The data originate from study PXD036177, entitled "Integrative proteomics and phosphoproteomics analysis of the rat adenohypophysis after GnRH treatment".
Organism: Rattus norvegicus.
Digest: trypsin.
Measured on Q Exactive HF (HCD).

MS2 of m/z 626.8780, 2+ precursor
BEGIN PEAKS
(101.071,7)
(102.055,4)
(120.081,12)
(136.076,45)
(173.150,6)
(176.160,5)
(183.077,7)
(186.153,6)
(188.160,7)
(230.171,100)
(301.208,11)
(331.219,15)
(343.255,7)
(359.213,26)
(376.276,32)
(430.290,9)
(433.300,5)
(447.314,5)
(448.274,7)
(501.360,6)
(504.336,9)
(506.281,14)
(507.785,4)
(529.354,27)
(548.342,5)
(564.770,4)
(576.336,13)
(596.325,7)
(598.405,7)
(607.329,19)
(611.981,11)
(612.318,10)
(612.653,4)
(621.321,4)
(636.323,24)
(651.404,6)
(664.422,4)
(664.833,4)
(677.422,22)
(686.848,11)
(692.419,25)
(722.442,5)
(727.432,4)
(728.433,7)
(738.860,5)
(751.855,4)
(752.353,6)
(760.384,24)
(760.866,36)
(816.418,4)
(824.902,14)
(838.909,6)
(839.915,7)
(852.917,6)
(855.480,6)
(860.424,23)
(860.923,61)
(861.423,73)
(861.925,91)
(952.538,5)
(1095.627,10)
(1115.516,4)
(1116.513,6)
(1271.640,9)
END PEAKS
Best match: [+229.1629]-AFQPFGK[+229.1629] [0.90]
Mods: a TMT 6/10/11-plex tag on the N-terminus and a TMT 6/10/11-plex tag on K7; Precursor mass error: +2.6 ppm; Explained intensity: 22%; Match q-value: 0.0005; Observed mass: 1251.741 Da
Peaks accounted for: 101.071 is imm Q, 120.081 is imm F, 230.171 is whole tag, 301.208 is b1, 376.276 is y1, 433.300 is y2, 448.274 is b2, 548.342 is a3, 576.336 is b3, 677.422 is y4, 952.538 is y6